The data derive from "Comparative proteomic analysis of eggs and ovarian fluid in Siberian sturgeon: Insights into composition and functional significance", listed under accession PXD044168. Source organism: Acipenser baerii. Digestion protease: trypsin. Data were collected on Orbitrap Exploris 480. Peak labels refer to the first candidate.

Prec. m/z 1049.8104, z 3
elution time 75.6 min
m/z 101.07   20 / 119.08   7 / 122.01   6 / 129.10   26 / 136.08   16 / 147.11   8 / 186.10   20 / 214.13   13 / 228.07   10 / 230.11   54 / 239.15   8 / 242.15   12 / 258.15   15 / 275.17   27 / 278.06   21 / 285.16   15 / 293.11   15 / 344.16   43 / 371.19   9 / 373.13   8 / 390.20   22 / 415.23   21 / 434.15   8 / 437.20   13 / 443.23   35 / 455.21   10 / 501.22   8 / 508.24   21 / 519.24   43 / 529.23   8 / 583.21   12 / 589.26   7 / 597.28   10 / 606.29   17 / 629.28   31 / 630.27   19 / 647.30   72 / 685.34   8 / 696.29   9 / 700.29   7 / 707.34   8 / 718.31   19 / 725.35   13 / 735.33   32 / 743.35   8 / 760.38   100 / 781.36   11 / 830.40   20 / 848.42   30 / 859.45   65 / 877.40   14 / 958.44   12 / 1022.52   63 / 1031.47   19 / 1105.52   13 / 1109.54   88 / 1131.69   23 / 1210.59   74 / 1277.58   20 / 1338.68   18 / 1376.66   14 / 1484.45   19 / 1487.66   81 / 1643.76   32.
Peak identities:
ion	m/z
y1 +K	147.11
y2 +Q	275.17
y3 +D	390.20
y4 +E	519.24
y5 +Q	647.30
y6 +I	760.38
y7 +V	859.45
y8 +Y	1022.52
y9 +S	1109.54
y10 +T	1210.59
y11 +Q	1338.68
y12 +C[Methylthio]	1487.66
y14 +GV	1643.76
b2 +TQ	230.11
b3 +N	344.16
b4 +V	443.23
b5 +Y	606.29
b6 +E	735.33
b7 +L	848.42
b9 +QE	1105.52
b11 +DG	1277.58
y1-18	129.10
y2-17	258.15
y4-18	501.22
y5-18	629.28
y5-17	630.27
y6-17	743.35
y15-18^2	877.40
b5-17	589.26
b6-17	718.31
b7-18	830.40
a4	415.23
a6	707.34
int(LQ)	242.15
int(C[Methylthio]Q)	278.06
int(GVQ)	285.16
int(YE)	293.11
int(ELQ)	371.19
int(QGVC[Methylthio])	434.15
immonium Q	101.07
immonium Y	136.08
Proposed peptide: TQNVYELQEDGVQGVC[Methylthio]QTSYVIQEDQK
Confidence in the match: 0.99
Modified residues: methylthio (MMTS) blocking on C16
Molecular formula: C132H207N35O50S2
Precursor error: -2.5 ppm
Explained intensity: 82%
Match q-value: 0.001
Precursor neutral mass: 3146.409 Da
Residues the ladder does not order: T1-Q2, Q8-E9, D10-G11, V12-Q13, G14-V15